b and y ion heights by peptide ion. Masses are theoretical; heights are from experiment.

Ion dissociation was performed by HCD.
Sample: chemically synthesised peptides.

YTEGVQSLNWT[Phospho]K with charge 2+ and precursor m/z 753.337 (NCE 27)
147.113/16 <y1+>
265.118/84 <b2+>
328.127/10 <y2+>
394.161/14 <b3+>
451.182/30 <b4+>
514.206/26 <y3+>
550.251/34 <b5+>
621.282/22 <y10++>
628.249/45 <y4+>
671.806/18 <y11++>
678.309/13 <b6+>
741.333/20 <y5+>
828.365/98 <y6+>
956.424/49 <y7+>
1055.492/21 <y8+>
1112.514/100 <y9+>
1241.556/55 <y10+>
1342.604/18 <y11+>

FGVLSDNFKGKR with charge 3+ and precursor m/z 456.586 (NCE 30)
175.119/14 <y1+>
205.097/31 <b2+>
303.214/3 <y2+>
304.166/12 <b3+>
360.235/20 <y3+>
375.224/19 <y6++>
417.250/2 <b4+>
432.738/13 <y7++>
476.254/81 <y8++>
504.282/6 <b5+>
532.796/100 <y9++>
582.330/29 <y10++>
610.841/74 <y11++>
619.309/2 <b6+>
749.442/16 <y6+>
864.469/18 <y7+>
951.501/43 <y8+>
1064.585/12 <y9+>

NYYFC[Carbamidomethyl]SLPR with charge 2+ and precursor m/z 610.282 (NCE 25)
175.119/2 <y1+>
272.172/21 <y2+>
278.114/43 <b2+>
316.663/1 <y5++>
385.256/5 <y3+>
390.197/4 <y6++>
441.177/39 <b3+>
471.729/8 <y7++>
472.288/14 <y4+>
553.260/5 <y8++>
588.245/2 <b4+>
632.318/36 <y5+>
779.387/73 <y6+>
942.450/100 <y7+>
1105.514/1 <y8+>

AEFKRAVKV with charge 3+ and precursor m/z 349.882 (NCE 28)
118.086/34 <y1+>
201.087/56 <b2+>
246.181/43 <y2+>
286.698/7 <y5++>
350.745/21 <y6++>
401.732/2 <b7++>
424.279/100 <y7++>
465.780/13 <b8++>
488.801/33 <y8++>
572.388/18 <y5+>
632.352/8 <b5+>
700.483/20 <y6+>
802.457/11 <b7+>

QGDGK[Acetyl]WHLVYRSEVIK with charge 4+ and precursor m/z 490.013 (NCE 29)
147.113/43 <y1+>
186.087/3 <b2+>
260.197/10 <y2+>
358.136/13 <b4+>
359.265/3 <y3+>
415.243/28 <y10+++>
447.756/11 <y7++>
477.270/89 <y11+++>
488.308/4 <y4+>
497.290/26 <y8++>
533.972/35 <y12+++>
552.979/100 <y13+++>
553.832/57 <y9++>
575.340/4 <y5+>
591.321/42 <y14+++>
604.313/26 <b15+++>
610.328/35 <y15+++>
622.362/70 <y10++>
715.401/43 <y11++>
800.454/1 <y12++>
828.965/4 <y13++>
849.423/1 <b14++>
894.504/3 <y7+>
993.573/4 <y8+>
1106.657/4 <y9+>

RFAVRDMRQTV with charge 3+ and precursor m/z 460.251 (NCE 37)
118.086/35 <y1+>
219.134/19 <y2+>
304.177/21 <b2+>
315.695/17 <b5++>
373.209/100 <b6++>
375.214/83 <b3+>
438.729/44 <b7++>
474.282/48 <b4+>
516.780/52 <b8++>
538.287/15 <y9++>
611.822/42 <y10++>
634.334/52 <y5+>
749.361/27 <y6+>
876.451/12 <b7+>